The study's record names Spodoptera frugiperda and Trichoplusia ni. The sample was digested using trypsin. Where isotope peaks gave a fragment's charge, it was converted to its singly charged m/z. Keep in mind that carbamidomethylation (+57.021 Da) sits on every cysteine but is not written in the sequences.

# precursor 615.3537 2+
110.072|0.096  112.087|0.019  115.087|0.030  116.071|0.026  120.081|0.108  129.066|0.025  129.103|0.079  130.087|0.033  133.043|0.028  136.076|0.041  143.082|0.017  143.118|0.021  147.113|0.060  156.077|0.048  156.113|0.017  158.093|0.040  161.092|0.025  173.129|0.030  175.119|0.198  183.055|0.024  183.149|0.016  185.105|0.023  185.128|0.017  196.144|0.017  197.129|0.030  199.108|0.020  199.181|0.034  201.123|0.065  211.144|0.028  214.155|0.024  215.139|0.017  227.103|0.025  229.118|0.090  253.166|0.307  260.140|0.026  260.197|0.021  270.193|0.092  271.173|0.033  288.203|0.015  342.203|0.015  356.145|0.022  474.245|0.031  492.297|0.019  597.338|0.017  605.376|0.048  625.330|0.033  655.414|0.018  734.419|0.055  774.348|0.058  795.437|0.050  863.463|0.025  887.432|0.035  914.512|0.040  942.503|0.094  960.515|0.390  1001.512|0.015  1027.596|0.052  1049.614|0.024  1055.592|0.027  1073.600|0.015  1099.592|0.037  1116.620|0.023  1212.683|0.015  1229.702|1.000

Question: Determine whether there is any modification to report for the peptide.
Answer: None to report.

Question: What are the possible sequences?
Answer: {"LRPEELGFLR": "secure"}

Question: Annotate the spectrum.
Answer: 112.09 immonium R-NH3, 120.08 immonium F, 158.09 y1-NH3, 175.12 y1, 253.17 b2-NH3, 270.19 b2, 288.20 y2, 356.15 int(PEE), 492.30 y4, 597.34 a5, 605.38 y5, 625.33 b5, 734.42 y6, 795.44 b7, 863.46 y7, 914.51 a8, 942.50 b8, 960.52 y8, 1027.60 a9, 1055.59 b9, 1099.59 y9-NH3, 1116.62 y9, 1229.70 parent

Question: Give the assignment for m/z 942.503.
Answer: That's b8 at m/z 942.503, in other words the first 8 residues (LRPEELGF), charge 1+.

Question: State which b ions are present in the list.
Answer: b2, b5, b7, b8 and b9.